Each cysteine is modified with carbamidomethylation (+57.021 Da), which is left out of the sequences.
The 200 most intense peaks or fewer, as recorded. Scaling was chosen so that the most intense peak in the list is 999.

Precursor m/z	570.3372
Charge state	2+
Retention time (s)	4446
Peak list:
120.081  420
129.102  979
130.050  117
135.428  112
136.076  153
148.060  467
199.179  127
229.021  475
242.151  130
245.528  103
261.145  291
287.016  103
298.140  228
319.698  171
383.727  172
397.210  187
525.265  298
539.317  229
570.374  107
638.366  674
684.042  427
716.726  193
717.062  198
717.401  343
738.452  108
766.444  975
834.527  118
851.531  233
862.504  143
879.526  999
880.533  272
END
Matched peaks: 148.060 = y1+, 261.145 = y2+, 539.317 = b5+, 319.698 = b6++, 766.444 = b7+, 383.727 = b7++, 879.526 = b8+, 130.050 = y1-H2O+, 862.504 = b8-NH3+, 738.452 = a7+, 851.531 = a8+, 298.140 = internal PEA, 397.210 = internal PEAV, 525.265 = internal PEAVQ, 880.533 = b8+ isotope
Hits: {"KLPEAVQLIE": "99%"}
Modifications: none; Chemical formula: C52H90N12O16; Precursor error: +0.1 ppm; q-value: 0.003; Source protein: Gamma-soluble NSF attachment protein (NAPG, Q99747); Location: 90-99; Species: Homo sapiens; Observed mass: 1138.660 Da; Stretches of unproven order: K1-A5

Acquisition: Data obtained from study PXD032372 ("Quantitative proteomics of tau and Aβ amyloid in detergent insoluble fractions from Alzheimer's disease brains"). Sample from Homo sapiens. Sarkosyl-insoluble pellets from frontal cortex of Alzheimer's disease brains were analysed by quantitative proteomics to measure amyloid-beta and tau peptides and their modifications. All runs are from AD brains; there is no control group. Sample details: material: frontal cortex; clinical group: Alzheimer's disease. The enzyme used for digestion was Lys-N. Spectra from Orbitrap Eclipse, fragmentation method HCD.